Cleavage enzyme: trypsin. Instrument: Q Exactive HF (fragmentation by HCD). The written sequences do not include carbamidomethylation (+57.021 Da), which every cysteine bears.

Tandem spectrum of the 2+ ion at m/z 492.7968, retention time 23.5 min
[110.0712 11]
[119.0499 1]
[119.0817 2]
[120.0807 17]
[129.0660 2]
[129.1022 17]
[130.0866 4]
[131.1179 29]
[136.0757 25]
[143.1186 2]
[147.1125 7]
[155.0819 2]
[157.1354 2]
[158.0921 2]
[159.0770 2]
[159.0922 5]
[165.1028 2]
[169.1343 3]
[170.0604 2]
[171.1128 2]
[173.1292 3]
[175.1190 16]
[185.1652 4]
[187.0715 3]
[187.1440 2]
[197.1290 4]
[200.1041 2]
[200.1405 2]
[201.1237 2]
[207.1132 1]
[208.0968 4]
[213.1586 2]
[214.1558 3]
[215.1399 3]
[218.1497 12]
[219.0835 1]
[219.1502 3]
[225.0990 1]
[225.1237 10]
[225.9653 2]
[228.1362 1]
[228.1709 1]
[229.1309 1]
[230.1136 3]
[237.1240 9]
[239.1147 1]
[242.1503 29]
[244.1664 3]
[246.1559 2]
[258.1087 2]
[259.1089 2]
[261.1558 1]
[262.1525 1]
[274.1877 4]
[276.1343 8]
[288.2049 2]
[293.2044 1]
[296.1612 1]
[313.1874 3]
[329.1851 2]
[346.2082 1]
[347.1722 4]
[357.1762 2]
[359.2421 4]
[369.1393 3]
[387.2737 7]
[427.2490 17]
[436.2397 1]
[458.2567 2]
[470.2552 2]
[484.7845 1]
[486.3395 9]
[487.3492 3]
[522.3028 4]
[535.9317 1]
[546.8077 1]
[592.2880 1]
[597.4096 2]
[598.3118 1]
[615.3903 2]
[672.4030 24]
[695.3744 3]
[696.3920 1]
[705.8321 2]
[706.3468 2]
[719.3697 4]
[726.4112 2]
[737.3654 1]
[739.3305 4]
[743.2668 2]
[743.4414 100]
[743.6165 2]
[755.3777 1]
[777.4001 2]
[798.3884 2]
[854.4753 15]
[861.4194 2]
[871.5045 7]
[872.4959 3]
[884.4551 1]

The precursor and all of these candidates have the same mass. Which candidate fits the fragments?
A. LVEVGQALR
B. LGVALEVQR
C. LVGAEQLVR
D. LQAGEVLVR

Answer: D
Tally of matched b and y ions: 5 for A, 3 for B, 7 for C and 11 for D.

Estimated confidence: 0.99
Fragment annotation: 175.1190 = y1; 274.1877 = y2; 387.2737 = y3; 486.3395 = y4; 615.3903 = y5; 672.4030 = y6; 743.4414 = y7; 871.5045 = y8; 242.1503 = b2; 313.1874 = b3; 598.3118 = b6; 158.0921 = y1-NH3; 726.4112 = y7-NH3; 854.4753 = y8-NH3; 427.2490 = y8-H2O²⁺; 225.1237 = b2-NH3; 296.1612 = b3-NH3; 214.1558 = a2; 129.0660 = AG internal; 159.0770 = GE-CO internal; 185.1652 = VL-CO internal; 187.0715 = GE internal; 200.1041 = QA internal; 213.1586 = VL internal; 258.1087 = AGE internal; 357.1762 = AGEV internal